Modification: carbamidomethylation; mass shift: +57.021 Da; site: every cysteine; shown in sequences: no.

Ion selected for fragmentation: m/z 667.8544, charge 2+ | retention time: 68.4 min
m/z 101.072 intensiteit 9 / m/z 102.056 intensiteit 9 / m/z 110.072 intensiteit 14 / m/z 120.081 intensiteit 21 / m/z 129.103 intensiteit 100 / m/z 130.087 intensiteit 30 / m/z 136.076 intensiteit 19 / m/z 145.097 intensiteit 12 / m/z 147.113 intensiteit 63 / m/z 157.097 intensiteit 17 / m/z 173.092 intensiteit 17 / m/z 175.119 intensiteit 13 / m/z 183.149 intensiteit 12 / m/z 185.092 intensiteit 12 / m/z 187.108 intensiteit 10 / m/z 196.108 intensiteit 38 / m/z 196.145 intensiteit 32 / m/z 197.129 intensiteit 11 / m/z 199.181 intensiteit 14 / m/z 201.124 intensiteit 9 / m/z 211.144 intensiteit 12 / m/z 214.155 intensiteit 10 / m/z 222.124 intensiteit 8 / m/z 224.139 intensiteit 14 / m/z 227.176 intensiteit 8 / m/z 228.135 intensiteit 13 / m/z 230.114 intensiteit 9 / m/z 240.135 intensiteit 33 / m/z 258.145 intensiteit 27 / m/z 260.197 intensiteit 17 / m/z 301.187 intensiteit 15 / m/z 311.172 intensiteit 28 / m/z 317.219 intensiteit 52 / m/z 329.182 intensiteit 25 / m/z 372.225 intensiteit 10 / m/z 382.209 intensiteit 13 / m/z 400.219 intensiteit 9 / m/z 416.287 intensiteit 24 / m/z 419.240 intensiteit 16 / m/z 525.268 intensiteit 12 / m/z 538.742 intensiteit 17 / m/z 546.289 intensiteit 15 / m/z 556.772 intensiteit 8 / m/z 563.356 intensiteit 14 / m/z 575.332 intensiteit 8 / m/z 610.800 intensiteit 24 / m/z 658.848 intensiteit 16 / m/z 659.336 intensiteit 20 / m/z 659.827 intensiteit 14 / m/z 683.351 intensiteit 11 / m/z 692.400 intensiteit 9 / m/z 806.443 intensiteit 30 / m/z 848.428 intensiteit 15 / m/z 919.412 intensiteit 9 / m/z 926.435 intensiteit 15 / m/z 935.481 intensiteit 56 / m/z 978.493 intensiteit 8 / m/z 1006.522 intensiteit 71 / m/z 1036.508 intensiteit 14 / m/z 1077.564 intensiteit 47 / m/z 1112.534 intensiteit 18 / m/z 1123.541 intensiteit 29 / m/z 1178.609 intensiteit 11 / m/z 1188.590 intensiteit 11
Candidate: RTAAENEFVGLK - 0.99
Formula: C58H95N17O19
Calculated mass: 1333.6990 Da
Mass error: -3.6 ppm
From protein: Keratin, type II cytoskeletal 2 oral (KRT76, Q01546)
Protein positions: 280-291
Order taken from the database: none
Annotation: immonium E at 102.056 | immonium F at 120.081 | y1-H2O at 129.103 | y1-NH3 at 130.087 | y1 at 147.113 | y2 at 260.197 | y3 at 317.219 | y4 at 416.287 | y5 at 563.356 | precursor-H2O++ at 658.848 | y6 at 692.400 | y7 at 806.443 | y8 at 935.481 | y9 at 1006.522 | y10 at 1077.564 | y11 at 1178.609
Looks chimeric with: LPSTSGSEGVPFR/2 at m/z 667.34, with y1 at 175.119 | b2 at 211.144 | y3 at 419.240 | y5 at 575.332 | y8 at 848.428 | y10 at 1036.508 | y11 at 1123.541

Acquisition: The sample originates from Homo sapiens. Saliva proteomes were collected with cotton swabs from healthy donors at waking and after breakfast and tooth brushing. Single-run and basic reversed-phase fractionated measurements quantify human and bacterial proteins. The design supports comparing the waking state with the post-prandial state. Recorded for this sample: material: saliva; clinical group: healthy; fraction: 1. Protease: trypsin. Fragmented by HCD.